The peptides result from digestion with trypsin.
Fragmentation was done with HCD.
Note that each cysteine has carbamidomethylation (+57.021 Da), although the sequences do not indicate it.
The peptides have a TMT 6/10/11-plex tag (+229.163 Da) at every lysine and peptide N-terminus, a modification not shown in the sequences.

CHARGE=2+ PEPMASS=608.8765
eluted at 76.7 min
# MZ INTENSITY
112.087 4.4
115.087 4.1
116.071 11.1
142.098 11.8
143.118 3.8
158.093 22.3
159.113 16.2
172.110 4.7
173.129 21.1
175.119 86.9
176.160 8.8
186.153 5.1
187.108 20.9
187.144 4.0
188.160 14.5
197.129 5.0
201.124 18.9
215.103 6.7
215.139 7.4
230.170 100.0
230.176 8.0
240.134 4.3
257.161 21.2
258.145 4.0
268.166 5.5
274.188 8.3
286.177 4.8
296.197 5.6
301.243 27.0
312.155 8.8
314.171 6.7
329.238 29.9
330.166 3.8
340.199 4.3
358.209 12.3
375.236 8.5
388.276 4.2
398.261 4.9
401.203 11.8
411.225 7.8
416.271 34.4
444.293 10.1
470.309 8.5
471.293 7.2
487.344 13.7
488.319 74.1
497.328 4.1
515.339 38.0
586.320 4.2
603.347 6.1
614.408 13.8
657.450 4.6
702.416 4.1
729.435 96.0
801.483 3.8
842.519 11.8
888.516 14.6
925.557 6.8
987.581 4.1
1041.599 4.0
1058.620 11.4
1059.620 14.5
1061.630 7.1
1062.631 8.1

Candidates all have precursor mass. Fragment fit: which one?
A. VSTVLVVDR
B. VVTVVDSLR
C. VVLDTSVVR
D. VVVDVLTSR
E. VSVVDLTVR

The answer is E.

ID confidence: 99%
Fragment annotation:
mz,ion
112.087,R-17 immonium
158.093,y1-17
159.113,int(SV-28)
173.129,int(TV-28)
175.119,y1
187.108,int(SV)
187.144,int(LT-28)
197.129,int(LT-18)
201.124,int(TV)
215.103,int(VD)
215.139,int(LT)
230.170,whole tag
257.161,y2-17
268.166,int(SVV-18)
274.188,y2
286.177,int(SVV)
301.243,a1
312.155,int(DLT-18)
314.171,int(VVD)
329.238,b1
330.166,int(DLT)
358.209,y3-17
375.236,y3
388.276,a2
398.261,b2-18
401.203,int(SVVD)
416.271,b2
470.309,y4-18
471.293,y4-17
487.344,a3
488.319,y4
497.328,b3-18
515.339,b3
586.320,y5-17
603.347,y5
614.408,b4
702.416,y6
729.435,b5
801.483,y7
842.519,b6
888.516,y8
925.557,b7-18